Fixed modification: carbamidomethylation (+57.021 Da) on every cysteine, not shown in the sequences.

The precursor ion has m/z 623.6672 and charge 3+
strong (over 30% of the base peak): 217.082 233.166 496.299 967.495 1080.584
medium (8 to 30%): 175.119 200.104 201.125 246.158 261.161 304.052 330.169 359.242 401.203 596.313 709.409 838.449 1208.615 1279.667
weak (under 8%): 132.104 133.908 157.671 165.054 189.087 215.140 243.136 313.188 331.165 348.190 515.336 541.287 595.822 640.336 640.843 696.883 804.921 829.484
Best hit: FLSELAQLEENVHLAR
P(correct): 99%
Molecular formula: C83H133N23O26
Monoisotopic mass: 1867.9792 Da
Mass error: +0.3 ppm
Explained intensity: 90%
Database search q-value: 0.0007
Taxon: Mus musculus
Order taken from the database: F1-L2, N11-V12
Assignments: 175.119 y1; 246.158 y2; 359.242 y3; 496.299 y4; 709.409 y6; 838.449 y7; 967.495 y8; 1080.584 y9; 1208.615 y10; 1279.667 y11; 640.336 y11++; 696.883 y12++; 804.921 y14++; 261.161 b2; 348.190 b3; 595.822 y10-H2O++; 596.313 y10-NH3++; 233.166 a2; 189.087 internal-SE-CO; 200.104 internal-AQ; 201.125 internal-LS; 215.140 internal-EL-CO; 217.082 internal-SE; 243.136 internal-EL; 313.188 internal-LAQ; 330.169 internal-LSE; 401.203 internal-SELA; 640.843 y11++ isotope

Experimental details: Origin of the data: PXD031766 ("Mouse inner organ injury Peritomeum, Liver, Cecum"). Biological source: Mus musculus. Sample details: strain: C57BL/6J; genotype: wild type; material: peritoneum; site: original labeled patch; treatment: surface matrix labeling with NHS-biotin and distant injury; time: 24 hours post injury; extract: streptavidin pulldown of biotin-labeled matrix. Digest: trypsin. For these measurements the instrument was Q Exactive HF and fragmentation was done by HCD.